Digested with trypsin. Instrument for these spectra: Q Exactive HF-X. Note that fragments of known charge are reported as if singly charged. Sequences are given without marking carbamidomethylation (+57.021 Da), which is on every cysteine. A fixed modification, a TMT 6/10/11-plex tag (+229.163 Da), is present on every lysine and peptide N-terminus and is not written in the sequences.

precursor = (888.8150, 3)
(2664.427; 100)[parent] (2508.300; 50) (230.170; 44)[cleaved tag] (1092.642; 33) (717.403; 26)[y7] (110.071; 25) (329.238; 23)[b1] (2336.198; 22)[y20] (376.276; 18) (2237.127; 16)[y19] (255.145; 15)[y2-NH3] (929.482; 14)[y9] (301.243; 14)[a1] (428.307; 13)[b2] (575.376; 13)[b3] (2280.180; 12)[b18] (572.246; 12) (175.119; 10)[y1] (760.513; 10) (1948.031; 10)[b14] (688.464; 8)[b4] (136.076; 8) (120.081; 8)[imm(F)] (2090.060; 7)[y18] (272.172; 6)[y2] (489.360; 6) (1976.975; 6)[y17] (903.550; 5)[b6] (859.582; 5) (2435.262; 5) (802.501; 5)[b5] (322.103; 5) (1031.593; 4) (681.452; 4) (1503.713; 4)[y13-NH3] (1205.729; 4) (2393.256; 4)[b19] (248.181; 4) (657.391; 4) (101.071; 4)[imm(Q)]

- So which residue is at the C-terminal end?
  Arginine (R)

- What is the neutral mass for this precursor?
  In daltons, 2663.423, from (m/z − 1.00728) × 3.

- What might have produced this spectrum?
  VVFLNTQLCQFRPDAFGGLPR
Probability: 99%

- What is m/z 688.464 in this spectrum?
  The peak at m/z 688.464 is b4: the first 4 residues (VVFL), charge 1+.

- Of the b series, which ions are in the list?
  b1, b2, b3, b4, b5, b6, b14, b18 and b19.

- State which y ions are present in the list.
  y1, y2, y7, y9, y17, y18, y19 and y20.